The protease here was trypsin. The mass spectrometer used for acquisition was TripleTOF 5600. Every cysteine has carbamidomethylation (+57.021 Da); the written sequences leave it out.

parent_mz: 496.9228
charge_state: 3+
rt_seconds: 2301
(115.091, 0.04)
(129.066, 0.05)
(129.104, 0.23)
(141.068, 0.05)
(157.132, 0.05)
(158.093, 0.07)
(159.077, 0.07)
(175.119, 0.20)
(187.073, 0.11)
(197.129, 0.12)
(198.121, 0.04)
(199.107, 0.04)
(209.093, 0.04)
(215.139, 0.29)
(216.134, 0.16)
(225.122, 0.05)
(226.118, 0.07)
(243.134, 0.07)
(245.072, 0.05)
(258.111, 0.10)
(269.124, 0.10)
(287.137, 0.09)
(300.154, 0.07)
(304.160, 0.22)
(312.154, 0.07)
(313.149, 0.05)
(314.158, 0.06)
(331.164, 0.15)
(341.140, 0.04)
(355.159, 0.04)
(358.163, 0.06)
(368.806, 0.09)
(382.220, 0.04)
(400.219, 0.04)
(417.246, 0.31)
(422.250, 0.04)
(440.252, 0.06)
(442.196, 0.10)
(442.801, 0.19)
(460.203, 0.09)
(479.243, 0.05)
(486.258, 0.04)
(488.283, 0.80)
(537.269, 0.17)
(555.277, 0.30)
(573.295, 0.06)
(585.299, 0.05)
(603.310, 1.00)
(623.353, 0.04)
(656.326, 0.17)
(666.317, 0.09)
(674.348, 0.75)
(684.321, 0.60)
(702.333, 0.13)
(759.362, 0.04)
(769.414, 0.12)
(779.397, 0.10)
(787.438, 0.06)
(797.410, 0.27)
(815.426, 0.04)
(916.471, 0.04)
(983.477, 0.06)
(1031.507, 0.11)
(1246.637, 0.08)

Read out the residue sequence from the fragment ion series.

The precursor appears at m/z 496.9228 with charge 3+; its neutral mass is 1487.747 Da.

y series | from C-terminus | start H2O + H+ (19.018):
y1 175.119: +156.101 = R
y2 304.160: +129.041 = E
y3 417.246: +113.086 = L/I
y4 488.283: +71.037 = A
y5 603.310: +115.027 = D
y6 674.348: +71.038 = A
y7 787.438: +113.090 = L/I
y8 916.471: +129.033 = E
y9 1031.507: +115.036 = D
y11 1246.637: +215.130 = maybe K + S; order not shown
How far from the last y ion to MH+? 242.12 = maybe E + L/I, or N + Q; order not shown

We read the b series from the N-terminus, starting from a proton (1.007):
b2 243.134: +242.127 = maybe E + L/I, or K + N; order not shown
b? 573.295: +330.161 = unidentified residues
b? 702.333: +129.038 = E
b? 815.426: +113.093 = L/I

Result: {242.127}{215.130}DELADALER, incomplete where a mass is shown. L stands for leucine or isoleucine, which have the same mass.

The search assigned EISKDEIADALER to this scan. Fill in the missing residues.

The gap of 242.127 is EI, calculated 242.127.
The gap of 215.130 is SK, calculated 215.127.
Peptide mass: 1487.747 Da (calculated).

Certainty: 99%
Explained peaks: y1-NH3 (158.093) | int AD-CO (159.077) | y1 (175.119) | int AD (187.073) | a2 (215.139) | int SK (216.134) | b2-H2O (225.122) | b2 (243.134) | int ADA (258.111) | y2-NH3 (287.137) | int IAD (300.154) | y2 (304.160) | b3-H2O (312.154) | int SKD-H2O (313.149) | int SKD (331.164) | int DEI (358.163) | y3-NH3 (400.219) | y3 (417.246) | b4-H2O (440.252) | int SKDE (460.203) | int KDEI (486.258) | y4 (488.283) | b5-H2O (555.277) | b5 (573.295) | y5-H2O (585.299) | y5 (603.310) | y6-H2O (656.326) | y6 (674.348) | b6-H2O (684.321) | b6 (702.333) | y7-H2O (769.414) | y7 (787.438) | b7-H2O (797.410) | b7 (815.426) | y8 (916.471) | b9-H2O (983.477) | y9 (1031.507) | y11 (1246.637)